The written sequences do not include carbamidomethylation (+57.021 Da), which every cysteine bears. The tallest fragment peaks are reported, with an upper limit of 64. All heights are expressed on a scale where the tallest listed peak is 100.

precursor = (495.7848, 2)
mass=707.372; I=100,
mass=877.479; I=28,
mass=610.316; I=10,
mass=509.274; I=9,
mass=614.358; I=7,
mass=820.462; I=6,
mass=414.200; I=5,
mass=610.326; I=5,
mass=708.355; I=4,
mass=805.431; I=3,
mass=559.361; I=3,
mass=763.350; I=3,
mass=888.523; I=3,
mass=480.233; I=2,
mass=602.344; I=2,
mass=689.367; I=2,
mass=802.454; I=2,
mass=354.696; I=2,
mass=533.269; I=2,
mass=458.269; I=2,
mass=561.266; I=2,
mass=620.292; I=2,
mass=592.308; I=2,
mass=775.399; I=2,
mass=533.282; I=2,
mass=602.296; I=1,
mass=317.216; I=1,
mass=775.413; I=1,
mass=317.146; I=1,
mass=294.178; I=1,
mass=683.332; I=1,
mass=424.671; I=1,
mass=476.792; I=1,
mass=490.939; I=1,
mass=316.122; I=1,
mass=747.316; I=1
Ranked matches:
- IGLPTSGAFK [very strong, 99%]
Modifications: none
Precursor error: +0.5 ppm
Neutral mass: 989.555 Da
Specificity: one end was not made by the enzyme
Order not shown by the fragments: S6-A8, F9-K10
Labelled peaks:
y7+	707.372
y9+	877.479
y6+	610.316
y5+	509.274
y8+	820.462
int. PTSGA	414.200
y7-H2O+	689.367
y8-H2O+	802.454
int. PTSGAF	561.266
y6-H2O+	592.308
int. TSGA	317.146
y2+	294.178

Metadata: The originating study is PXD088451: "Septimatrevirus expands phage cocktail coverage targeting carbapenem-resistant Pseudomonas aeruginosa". enzyme=trypsin. For these measurements the instrument was timsTOF HT.